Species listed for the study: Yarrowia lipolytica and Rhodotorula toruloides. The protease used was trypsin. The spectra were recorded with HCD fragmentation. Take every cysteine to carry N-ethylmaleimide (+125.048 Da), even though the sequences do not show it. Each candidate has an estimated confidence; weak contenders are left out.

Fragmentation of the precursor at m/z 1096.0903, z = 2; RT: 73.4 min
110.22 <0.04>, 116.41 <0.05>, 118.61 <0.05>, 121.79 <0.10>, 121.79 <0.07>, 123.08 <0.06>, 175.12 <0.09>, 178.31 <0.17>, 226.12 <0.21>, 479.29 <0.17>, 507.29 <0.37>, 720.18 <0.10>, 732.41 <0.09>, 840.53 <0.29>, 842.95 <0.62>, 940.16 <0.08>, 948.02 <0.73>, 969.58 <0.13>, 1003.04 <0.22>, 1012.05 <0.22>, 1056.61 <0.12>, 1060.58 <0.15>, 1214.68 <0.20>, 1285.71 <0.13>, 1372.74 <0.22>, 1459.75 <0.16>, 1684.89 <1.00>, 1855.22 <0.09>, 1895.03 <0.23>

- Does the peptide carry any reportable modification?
  No, none.

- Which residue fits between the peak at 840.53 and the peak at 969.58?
  Spacing 129.05 -> glutamate (E), residue mass 129.04.

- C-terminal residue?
  Arginine (R).

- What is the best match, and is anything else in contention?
  APQPLPQSSASASEPSALALLR
Estimated probability: 99%

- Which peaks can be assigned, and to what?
  1684.89 -> y17; 948.02 -> y19++; 842.95 -> y17++; 507.29 -> b5; 840.53 -> y8; 1895.03 -> y19; 1003.04 -> y20-H2O++; 1372.74 -> y14; 1012.05 -> y20++; 226.12 -> internal PQ; 1214.68 -> y12; 1285.71 -> y13; 969.58 -> y9; 1056.61 -> y10; 175.12 -> y1; 732.41 -> b7

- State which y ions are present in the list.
  y1, y8, y9, y10, y12, y13, y14, y17, y19 and y20.

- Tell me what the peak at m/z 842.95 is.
  Ion y17++ is the peak at m/z 842.95: the last 17 residues (PQSSASASEPSALALLR), charge 2+.

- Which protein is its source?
  Large ribosomal subunit protein bL21m (FGENESH: predicted gene_16.161, A0A0K3CNU6, Rhodotorula toruloides), residues 98 to 119.